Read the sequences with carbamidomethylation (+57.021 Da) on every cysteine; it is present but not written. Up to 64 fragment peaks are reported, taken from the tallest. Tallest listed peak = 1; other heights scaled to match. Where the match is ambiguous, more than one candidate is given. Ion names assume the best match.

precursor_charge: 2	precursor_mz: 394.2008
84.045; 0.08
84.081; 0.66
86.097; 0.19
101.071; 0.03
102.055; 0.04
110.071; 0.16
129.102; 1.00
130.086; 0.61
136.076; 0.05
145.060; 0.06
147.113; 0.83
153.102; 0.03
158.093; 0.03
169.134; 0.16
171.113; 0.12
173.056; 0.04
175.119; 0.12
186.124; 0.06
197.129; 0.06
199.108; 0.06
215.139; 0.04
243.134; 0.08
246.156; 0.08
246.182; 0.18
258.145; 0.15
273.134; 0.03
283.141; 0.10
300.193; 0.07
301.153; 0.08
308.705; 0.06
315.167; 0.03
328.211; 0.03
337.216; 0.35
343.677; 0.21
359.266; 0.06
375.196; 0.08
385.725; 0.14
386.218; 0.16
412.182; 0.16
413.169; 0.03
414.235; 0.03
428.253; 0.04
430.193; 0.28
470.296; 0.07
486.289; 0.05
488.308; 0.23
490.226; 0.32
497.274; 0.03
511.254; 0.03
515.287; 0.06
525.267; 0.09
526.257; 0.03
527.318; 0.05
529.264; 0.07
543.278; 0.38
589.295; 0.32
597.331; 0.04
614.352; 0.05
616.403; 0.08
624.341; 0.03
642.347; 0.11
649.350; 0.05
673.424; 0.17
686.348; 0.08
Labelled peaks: 84.045 (E-H2O immonium); 102.055 (E immonium); 158.093 (y1-NH3); 171.113 (a2); 175.119 (y1); 199.108 (b2); 246.156 (y2); 343.677 (y6(2+)); 375.196 (y3); 490.226 (y4); 589.295 (y5); 686.348 (y6)
Hits:
1. TPVDEAR | 0.99
Chemical formula: C32H54N10O13; Theoretical neutral mass: 786.3872 Da; Precursor mass error: -0.2 ppm; Explained intensity: 17%; Bond coverage: 6 of 6
Apparently also in the isolation window: DGKEIVK, 2+, precursor 394.73. Ions: 147.113 (y1); 173.056 (b2); 246.182 (y2); 301.153 (b3); 359.266 (y3); 430.193 (b4); 488.308 (y4); 543.278 (b5); 616.403 (y5); 642.347 (b6); 673.424 (y6)

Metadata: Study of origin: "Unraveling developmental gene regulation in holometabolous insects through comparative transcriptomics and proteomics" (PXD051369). Origin (species): Bombyx mori. Sample details: material: whole animal; time: egg, freshly laid (white); stage: egg. The proteins were cleaved with trypsin. Spectra were recorded on Orbitrap Exploris 480 using HCD fragmentation.